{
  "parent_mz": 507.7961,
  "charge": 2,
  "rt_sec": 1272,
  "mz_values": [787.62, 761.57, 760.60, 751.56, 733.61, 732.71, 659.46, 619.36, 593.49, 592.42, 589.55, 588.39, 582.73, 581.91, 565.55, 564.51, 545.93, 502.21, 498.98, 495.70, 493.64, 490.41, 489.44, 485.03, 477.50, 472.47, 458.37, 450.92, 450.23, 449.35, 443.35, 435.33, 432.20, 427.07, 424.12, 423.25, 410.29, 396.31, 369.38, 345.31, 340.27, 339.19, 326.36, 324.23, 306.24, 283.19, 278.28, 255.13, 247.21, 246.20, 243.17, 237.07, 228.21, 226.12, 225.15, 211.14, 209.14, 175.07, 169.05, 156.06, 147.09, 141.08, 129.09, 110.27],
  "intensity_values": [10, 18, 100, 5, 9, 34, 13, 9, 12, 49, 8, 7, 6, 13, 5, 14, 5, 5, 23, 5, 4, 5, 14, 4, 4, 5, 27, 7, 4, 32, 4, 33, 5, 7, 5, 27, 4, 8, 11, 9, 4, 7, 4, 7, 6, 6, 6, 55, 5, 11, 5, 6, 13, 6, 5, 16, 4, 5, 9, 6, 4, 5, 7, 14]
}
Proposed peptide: ARPAPVPAHV - 99%
Molecular formula: C46H75N15O11 | Monoisotopic mass: 1013.5770 Da | Error: +0.6 ppm | Intensity explained: 50% | Order taken from the database: A1-R2, P3-A4, P5-V6
Peaks accounted for:
760.60  b8
255.13  y2
592.42  b6
449.35  b9^2
423.25  y4
498.98  parent-H2O^2
761.57  b8 M+1
211.14  b2-NH3
110.27  imm H
228.21  b2
593.49  b6 M+1
787.62  y8
619.36  y6
396.31  b4
424.12  y4 M+1
326.36  y3

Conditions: In terms of species, the sample is from Methylorubrum extorquens PA1. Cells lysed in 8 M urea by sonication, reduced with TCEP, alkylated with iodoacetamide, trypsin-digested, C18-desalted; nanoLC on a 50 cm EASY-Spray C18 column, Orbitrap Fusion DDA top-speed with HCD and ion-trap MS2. Experimental condition: strain: PA1; material: bacterial cells. Digestion of the proteins employed trypsin. Mass spectrometer Orbitrap Fusion, fragmentation HCD. The fragment scans are low resolution (about ±0.5 m/z).